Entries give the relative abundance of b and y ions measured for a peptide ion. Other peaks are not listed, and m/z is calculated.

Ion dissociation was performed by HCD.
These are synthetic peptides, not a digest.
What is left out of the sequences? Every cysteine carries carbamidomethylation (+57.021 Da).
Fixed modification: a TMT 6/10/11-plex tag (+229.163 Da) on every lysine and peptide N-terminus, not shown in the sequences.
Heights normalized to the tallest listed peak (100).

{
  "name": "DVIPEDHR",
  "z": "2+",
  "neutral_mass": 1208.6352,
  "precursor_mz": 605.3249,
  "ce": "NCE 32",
  "peakList": {"175.119": [12, "y1"], "312.178": [100, "y2"], "345.197": [9, "b1"], "427.205": [4, "y3"], "444.266": [16, "b2"], "557.350": [25, "b3"], "653.300": [5, "y5"], "766.384": [3, "y6"], "783.445": [3, "b5"], "865.453": [5, "y7"], "898.472": [63, "b6"], "1035.531": [3, "b7"]}
}

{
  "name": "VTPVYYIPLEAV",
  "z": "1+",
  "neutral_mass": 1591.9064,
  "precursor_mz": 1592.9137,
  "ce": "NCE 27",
  "peakList": {"329.239": [4, "b1"], "430.286": [9, "b2"], "528.303": [6, "y5"], "626.407": [8, "b4"], "641.387": [2, "y6"], "789.471": [13, "b5"], "952.534": [41, "b6"], "1065.618": [100, "b7"], "1162.671": [1, "b8"], "1163.635": [2, "y10"], "1264.682": [2, "y11"], "1275.755": [4, "b9"], "1404.798": [9, "b10"], "1475.835": [5, "b11"]}
}

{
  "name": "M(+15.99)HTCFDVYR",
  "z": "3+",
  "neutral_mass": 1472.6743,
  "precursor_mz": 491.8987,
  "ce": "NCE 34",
  "peakList": {"175.119": [38, "y1"], "257.636": [25, "b2^2"], "308.160": [15, "b3^2"], "338.182": [24, "y2"], "350.177": [2, "y5^2"], "377.206": [22, "b1"], "388.175": [7, "b4^2"], "430.192": [9, "y6^2"], "437.251": [77, "y3"], "461.709": [2, "b5^2"], "480.716": [3, "y7^2"], "514.265": [32, "b2"], "519.223": [18, "b6^2"], "549.245": [4, "y8^2"], "552.278": [78, "y4"], "568.757": [3, "b7^2"], "615.312": [5, "b3"], "699.346": [100, "y5"], "859.377": [57, "y6"], "960.424": [15, "y7"]}
}

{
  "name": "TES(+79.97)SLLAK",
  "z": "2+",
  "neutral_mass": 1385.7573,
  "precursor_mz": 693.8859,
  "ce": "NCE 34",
  "peakList": {"331.218": [43, "b1"], "376.276": [100, "y1"], "447.313": [75, "y2"], "460.260": [53, "b2"], "560.397": [50, "y3"], "673.481": [25, "y4"], "760.513": [39, "y5"], "827.375": [8, "b5"], "940.459": [6, "b6"], "1011.496": [6, "b7"]}
}

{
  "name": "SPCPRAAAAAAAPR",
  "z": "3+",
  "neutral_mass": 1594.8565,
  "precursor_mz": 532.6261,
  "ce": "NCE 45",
  "peakList": {"175.119": [74, "y1"], "272.172": [42, "y2"], "317.202": [75, "b1"], "343.209": [14, "y3"], "414.246": [26, "y4"], "449.742": [1, "b6^2"], "485.283": [32, "y5"], "511.796": [18, "y11^2"], "520.779": [28, "b8^2"], "556.298": [96, "b9^2"], "574.286": [97, "b3"], "591.816": [100, "b10^2"], "627.357": [74, "y7"], "640.338": [19, "y13^2"], "662.853": [6, "b12^2"], "671.338": [4, "b4"], "698.394": [43, "y8"], "711.380": [7, "b13^2"], "769.432": [57, "y9"], "1040.551": [1, "b8"], "1111.588": [7, "b9"], "1182.625": [7, "b10"], "1253.662": [4, "b11"]}
}

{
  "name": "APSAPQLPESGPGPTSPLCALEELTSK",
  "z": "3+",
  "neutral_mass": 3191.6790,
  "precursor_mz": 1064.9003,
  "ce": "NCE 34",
  "peakList": {"301.207": [20, "b1"], "376.276": [23, "y1"], "463.308": [29, "y2"], "485.292": [12, "b3"], "556.329": [65, "b4"], "564.355": [42, "y3"], "677.440": [27, "y4"], "745.410": [5, "y11^2"], "781.441": [48, "b6"], "788.926": [3, "y12^2"], "806.482": [27, "y5"], "887.977": [10, "y14^2"], "894.525": [100, "b7"], "916.487": [3, "y15^2"], "935.525": [29, "y6"], "965.014": [50, "y16^2"], "993.524": [12, "y17^2"], "1037.040": [2, "y18^2"], "1048.609": [21, "y7"], "1119.646": [20, "y8"], "1120.620": [26, "b9"], "1150.088": [12, "y20^2"], "1206.630": [2, "y21^2"], "1207.652": [16, "b10"], "1264.673": [29, "b11"], "1279.677": [15, "y9"], "1392.761": [5, "y10"], "1418.748": [10, "b13"], "1489.813": [34, "y11"], "1576.845": [9, "y12"]}
}

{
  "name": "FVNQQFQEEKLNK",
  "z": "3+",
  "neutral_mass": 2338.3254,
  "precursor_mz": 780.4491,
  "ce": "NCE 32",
  "peakList": {"376.276": [45, "y1"], "377.239": [100, "b1"], "476.307": [61, "b2"], "480.834": [51, "y4^2"], "490.319": [58, "y2"], "545.355": [96, "y5^2"], "590.350": [44, "b3"], "603.403": [48, "y3"], "609.877": [21, "y6^2"], "673.906": [24, "y7^2"], "718.409": [39, "b4"], "747.440": [40, "y8^2"], "811.469": [24, "y9^2"], "846.467": [50, "b5"], "868.972": [47, "b10^2"], "875.499": [26, "y10^2"], "925.514": [23, "b11^2"], "932.520": [57, "y11^2"], "960.661": [16, "y4"], "982.054": [55, "y12^2"], "982.536": [60, "b12^2"], "993.536": [20, "b6"], "1089.703": [14, "y5"], "1121.594": [13, "b7"], "1218.746": [15, "y6"], "1250.637": [16, "b8"], "1346.804": [10, "y7"], "1379.679": [13, "b9"], "1493.873": [10, "y8"]}
}

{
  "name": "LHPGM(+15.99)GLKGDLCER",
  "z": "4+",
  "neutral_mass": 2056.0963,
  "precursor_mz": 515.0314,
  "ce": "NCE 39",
  "peakList": {"175.119": [14, "y1"], "240.660": [9, "b2^2"], "289.187": [4, "b3^2"], "304.162": [2, "y2"], "317.697": [13, "b4^2"], "343.254": [68, "b1"], "391.215": [3, "b5^2"], "419.726": [2, "b6^2"], "436.934": [1, "b8^3"], "455.941": [1, "b9^3"], "464.192": [4, "y3"], "480.313": [100, "b2"], "494.283": [4, "b10^3"], "526.604": [17, "y12^3"], "553.795": [23, "y7^2"], "577.276": [22, "y4"], "610.337": [10, "y8^2"], "634.387": [3, "b4"], "638.848": [48, "y9^2"], "692.303": [2, "y5"], "712.365": [8, "y10^2"], "740.876": [19, "y11^2"], "749.325": [13, "y6"], "789.402": [2, "y12^2"]}
}